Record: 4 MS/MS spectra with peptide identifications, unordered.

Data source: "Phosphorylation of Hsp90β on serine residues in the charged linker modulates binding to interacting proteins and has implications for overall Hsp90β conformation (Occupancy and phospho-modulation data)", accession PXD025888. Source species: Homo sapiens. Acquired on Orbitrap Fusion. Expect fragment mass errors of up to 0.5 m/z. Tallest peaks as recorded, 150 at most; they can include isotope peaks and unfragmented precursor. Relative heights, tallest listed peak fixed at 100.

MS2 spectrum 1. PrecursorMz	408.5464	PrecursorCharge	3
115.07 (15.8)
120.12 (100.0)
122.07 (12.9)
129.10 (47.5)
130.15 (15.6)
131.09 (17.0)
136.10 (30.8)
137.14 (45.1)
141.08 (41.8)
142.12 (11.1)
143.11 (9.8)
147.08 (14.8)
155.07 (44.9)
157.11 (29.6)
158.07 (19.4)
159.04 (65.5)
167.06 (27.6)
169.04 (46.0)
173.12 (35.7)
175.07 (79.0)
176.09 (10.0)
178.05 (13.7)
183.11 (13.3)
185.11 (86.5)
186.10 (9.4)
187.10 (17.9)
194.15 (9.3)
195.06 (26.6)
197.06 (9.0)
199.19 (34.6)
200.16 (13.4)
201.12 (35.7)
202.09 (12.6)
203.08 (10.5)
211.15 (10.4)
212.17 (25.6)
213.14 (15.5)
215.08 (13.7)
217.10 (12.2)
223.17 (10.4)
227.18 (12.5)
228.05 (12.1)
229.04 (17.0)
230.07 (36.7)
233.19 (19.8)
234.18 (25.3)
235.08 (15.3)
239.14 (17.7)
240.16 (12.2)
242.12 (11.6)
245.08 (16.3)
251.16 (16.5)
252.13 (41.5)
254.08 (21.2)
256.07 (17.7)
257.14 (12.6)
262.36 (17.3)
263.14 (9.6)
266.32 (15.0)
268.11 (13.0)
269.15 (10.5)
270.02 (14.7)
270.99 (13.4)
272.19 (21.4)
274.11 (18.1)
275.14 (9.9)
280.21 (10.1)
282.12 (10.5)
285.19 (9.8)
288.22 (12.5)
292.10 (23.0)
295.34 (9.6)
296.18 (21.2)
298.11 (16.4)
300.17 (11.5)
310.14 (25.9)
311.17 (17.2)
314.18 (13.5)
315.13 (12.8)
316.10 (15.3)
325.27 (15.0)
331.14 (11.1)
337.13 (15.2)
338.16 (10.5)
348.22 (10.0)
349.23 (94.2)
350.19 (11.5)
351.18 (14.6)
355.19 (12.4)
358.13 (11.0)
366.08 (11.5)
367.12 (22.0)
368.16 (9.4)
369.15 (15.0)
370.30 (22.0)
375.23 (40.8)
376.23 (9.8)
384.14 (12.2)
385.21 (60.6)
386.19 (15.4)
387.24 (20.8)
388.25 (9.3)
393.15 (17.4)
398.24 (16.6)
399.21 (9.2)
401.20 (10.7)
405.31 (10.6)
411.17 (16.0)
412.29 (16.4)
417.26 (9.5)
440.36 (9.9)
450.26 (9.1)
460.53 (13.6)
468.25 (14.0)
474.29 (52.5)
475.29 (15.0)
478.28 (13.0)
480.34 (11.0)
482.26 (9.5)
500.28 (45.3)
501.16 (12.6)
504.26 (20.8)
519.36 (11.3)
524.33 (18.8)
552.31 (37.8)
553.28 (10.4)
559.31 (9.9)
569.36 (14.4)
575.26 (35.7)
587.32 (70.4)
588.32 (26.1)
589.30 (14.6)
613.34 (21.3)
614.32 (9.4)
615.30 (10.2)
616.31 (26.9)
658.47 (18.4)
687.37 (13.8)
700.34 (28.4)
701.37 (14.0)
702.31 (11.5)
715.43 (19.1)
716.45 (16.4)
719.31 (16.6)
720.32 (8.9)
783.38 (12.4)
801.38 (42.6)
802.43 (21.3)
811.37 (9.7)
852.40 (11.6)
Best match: LDGHTISDLSR[+10.0083] 99%
Error: -0.6 ppm
Matched intensity: 17%
Explained peaks:
185.11 → y1
201.12 → a2
229.04 → b2
272.19 → y2
385.21 → y3
386.19 → y3 isotope
401.20 → y7++
500.28 → y4
501.16 → y4 isotope
524.33 → b5
587.32 → y5
588.32 → y5 isotope
700.34 → y6
701.37 → y6 isotope
801.38 → y7
802.43 → y7 isotope

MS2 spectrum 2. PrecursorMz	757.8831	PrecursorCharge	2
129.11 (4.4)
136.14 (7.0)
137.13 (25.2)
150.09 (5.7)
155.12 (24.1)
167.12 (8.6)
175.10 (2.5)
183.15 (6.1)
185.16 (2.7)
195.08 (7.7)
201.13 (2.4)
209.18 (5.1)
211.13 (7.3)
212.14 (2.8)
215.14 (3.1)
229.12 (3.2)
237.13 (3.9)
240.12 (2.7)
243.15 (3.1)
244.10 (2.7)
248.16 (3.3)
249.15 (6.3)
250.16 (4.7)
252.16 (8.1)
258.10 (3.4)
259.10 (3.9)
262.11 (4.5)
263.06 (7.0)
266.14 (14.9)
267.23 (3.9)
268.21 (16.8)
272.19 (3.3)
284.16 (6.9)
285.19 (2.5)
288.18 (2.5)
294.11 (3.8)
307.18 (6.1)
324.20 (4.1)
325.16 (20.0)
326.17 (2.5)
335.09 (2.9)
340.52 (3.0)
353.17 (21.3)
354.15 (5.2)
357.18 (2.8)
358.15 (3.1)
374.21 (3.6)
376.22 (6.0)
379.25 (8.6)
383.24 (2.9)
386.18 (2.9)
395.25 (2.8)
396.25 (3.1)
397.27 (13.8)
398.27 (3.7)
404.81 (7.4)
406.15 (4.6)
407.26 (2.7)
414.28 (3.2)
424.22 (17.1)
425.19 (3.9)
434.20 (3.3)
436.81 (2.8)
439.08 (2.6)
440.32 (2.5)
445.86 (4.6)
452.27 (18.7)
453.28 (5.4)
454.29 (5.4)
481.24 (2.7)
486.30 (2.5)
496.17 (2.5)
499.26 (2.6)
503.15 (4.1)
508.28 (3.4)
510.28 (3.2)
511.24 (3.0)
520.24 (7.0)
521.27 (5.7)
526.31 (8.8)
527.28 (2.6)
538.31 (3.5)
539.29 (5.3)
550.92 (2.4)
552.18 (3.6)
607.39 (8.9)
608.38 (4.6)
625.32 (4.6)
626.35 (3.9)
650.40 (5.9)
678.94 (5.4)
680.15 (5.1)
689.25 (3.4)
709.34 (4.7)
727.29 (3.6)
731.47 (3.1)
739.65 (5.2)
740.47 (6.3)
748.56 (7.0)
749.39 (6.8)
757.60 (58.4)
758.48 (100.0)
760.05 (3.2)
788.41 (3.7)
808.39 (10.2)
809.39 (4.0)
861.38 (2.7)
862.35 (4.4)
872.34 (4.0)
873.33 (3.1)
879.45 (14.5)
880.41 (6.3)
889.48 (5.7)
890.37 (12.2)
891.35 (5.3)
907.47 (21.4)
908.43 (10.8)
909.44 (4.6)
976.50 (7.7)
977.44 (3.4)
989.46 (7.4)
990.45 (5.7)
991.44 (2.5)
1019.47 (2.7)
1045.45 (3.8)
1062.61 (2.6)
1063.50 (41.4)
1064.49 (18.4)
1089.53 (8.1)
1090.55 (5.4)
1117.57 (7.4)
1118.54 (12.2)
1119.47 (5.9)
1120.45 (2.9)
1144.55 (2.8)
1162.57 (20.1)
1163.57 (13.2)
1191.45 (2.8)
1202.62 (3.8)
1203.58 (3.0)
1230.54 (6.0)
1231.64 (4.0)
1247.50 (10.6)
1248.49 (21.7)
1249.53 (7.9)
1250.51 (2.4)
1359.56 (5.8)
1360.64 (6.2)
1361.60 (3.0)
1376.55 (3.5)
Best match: GTGHVSSTYVEELK[+8.0142] 99%
Error: +0.8 ppm
Matched intensity: 40%
Explained peaks:
136.14 → imm Y
137.13 → y1-H2O
155.12 → y1
268.21 → y2
325.16 → a4
335.09 → b4-H2O
353.17 → b4
354.15 → b4 isotope
379.25 → y3-H2O
397.27 → y3
398.27 → y3 isotope
424.22 → a5
434.20 → b5-H2O
452.27 → b5
453.28 → b5 isotope
508.28 → y4-H2O
526.31 → y4
527.28 → y4 isotope
539.29 → b6
607.39 → y5-H2O
625.32 → y5
650.40 → y11++
678.94 → y12++
709.34 → b8-H2O
727.29 → b8
788.41 → y6
872.34 → b9-H2O
889.48 → y7
890.37 → b9
891.35 → b9 isotope
976.50 → y8
977.44 → y8 isotope
989.46 → b10
990.45 → b10 isotope
1063.50 → y9
1064.49 → y9 isotope
1118.54 → b11
1119.47 → b11 isotope
1144.55 → y10-H2O
1162.57 → y10
1163.57 → y10 isotope
1247.50 → b12
1360.64 → b13
1361.60 → b13 isotope

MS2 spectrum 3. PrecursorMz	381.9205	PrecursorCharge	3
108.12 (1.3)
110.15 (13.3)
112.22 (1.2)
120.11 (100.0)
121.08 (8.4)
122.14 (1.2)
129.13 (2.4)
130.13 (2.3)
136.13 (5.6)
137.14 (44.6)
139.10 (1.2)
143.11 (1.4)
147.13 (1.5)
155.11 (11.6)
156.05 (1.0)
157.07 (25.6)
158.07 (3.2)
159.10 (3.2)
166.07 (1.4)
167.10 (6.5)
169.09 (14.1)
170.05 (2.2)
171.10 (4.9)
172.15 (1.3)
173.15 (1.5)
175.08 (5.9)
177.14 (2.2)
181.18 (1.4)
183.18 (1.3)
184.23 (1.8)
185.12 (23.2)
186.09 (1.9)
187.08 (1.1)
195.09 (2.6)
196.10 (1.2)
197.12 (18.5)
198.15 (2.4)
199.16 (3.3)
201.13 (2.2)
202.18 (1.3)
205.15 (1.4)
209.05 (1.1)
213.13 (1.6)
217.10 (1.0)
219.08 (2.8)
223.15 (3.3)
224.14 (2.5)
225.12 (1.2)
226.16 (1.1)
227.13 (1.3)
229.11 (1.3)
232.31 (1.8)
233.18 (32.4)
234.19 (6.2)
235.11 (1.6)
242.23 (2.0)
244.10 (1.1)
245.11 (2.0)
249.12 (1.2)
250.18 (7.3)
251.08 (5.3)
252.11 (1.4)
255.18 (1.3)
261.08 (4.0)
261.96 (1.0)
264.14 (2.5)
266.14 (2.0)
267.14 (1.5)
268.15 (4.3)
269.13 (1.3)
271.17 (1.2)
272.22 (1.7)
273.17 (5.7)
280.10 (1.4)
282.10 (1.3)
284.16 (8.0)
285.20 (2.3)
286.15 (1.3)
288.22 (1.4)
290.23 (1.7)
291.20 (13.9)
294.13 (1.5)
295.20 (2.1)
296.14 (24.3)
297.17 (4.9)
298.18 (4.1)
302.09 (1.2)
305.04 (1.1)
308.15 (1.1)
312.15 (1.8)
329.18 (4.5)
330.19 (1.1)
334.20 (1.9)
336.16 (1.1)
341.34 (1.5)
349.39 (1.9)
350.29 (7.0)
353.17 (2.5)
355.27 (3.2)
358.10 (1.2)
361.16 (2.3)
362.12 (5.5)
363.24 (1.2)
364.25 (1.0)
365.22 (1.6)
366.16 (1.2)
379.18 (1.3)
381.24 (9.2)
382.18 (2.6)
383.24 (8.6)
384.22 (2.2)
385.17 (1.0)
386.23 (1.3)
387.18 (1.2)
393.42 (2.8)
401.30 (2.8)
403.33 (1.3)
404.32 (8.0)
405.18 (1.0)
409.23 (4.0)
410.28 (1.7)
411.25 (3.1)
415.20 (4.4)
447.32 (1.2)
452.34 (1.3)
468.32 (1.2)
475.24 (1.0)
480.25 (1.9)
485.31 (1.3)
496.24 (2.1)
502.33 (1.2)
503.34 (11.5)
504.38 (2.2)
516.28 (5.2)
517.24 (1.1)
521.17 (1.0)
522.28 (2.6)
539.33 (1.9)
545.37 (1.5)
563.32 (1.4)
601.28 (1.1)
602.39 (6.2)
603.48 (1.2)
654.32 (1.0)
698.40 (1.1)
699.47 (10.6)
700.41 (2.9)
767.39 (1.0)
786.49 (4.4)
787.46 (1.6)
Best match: FLPSPVVIK[+8.0142]K[+8.0142] 99%
Error: -0.1 ppm
Matched intensity: 40%
Explained peaks:
120.11 → imm F
137.14 → y1-H2O
155.11 → y1
233.18 → a2
261.08 → b2
273.17 → y2-H2O
291.20 → y2
350.29 → y6++
404.32 → y3
405.18 → y3 isotope
503.34 → y4
504.38 → y4 isotope
602.39 → y5
603.48 → y5 isotope
699.47 → y6
700.41 → y6 isotope
786.49 → y7
787.46 → y7 isotope

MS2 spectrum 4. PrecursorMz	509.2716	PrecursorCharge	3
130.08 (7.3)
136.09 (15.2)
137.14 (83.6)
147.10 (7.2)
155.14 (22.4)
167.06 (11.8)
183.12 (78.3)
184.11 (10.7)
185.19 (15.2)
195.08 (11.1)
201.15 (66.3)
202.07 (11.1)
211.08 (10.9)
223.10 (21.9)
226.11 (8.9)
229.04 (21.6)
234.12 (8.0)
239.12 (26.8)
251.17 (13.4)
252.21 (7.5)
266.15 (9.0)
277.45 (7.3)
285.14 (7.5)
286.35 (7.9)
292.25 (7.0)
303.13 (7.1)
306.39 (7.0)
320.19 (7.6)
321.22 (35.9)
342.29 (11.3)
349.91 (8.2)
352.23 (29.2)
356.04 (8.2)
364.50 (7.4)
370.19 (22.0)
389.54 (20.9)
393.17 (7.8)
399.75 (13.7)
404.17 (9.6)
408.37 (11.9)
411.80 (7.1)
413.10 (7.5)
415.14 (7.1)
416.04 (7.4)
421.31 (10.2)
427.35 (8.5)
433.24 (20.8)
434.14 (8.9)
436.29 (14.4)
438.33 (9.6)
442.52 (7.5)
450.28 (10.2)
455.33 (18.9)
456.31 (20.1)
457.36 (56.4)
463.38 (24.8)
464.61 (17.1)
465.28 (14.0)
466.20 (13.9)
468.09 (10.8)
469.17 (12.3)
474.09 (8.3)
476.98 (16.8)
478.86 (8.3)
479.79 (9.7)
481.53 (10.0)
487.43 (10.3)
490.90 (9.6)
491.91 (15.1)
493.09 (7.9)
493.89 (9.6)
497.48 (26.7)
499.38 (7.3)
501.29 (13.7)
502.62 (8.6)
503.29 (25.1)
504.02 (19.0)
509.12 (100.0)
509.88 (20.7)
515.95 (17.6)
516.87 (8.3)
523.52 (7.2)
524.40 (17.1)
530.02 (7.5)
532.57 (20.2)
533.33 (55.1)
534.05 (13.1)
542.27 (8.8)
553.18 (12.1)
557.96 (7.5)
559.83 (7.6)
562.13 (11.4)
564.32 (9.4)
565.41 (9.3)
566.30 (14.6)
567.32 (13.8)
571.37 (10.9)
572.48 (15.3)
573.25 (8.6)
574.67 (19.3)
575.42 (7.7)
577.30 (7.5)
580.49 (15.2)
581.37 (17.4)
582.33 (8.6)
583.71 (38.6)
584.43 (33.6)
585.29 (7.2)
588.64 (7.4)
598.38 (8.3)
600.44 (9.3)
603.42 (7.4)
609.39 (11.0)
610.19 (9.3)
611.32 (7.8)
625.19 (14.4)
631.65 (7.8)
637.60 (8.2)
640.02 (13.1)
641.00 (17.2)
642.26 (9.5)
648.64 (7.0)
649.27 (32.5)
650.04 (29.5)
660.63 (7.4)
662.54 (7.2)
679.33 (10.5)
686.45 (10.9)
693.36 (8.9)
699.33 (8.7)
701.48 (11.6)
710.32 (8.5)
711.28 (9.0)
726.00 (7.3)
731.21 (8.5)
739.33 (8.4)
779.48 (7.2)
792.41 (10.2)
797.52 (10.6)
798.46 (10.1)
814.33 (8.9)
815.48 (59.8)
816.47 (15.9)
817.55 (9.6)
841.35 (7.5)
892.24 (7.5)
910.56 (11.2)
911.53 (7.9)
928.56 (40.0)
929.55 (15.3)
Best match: EVMTHINEDK[+8.0142]R[+10.0083]K[+8.0142] 99%
Error: +0.1 ppm
Matched intensity: 25%
Explained peaks:
137.14 → y1-H2O
155.14 → y1
201.15 → a2
211.08 → b2-H2O
321.22 → y2
408.37 → y6++
457.36 → y3
533.33 → y8++
583.71 → y9++
603.42 → b10++
649.27 → y10++
686.45 → b11++
701.48 → y5
711.28 → b6
815.48 → y6
816.47 → y6 isotope
928.56 → y7
929.55 → y7 isotope